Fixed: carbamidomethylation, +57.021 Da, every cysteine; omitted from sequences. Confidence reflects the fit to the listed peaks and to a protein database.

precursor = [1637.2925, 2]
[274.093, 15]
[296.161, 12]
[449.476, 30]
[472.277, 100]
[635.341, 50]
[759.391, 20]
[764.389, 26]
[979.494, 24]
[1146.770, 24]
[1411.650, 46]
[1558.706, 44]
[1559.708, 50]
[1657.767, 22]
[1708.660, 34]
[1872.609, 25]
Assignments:
| m/z | ion |
|---|---|
| 472.277 | y_4 |
| 635.341 | y_5 |
| 764.389 | y_6 |
| 1411.650 | y_13 |
| 1558.706 | y_14 |
| 1657.767 | y_15 |
| 1559.708 | y_14 isotope |
Possible peptides:
  AYAADIANQLATDAVQVFGGNGFNTEYPVEK [60%]

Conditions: The material is from Sus scrofa domesticus. Experimental condition: material: decellularized heart extracellular matrix hydrogel. Digestion was done with trypsin. The peptide ions were fragmented by HCD; the mass spectrometer was Q Exactive HF.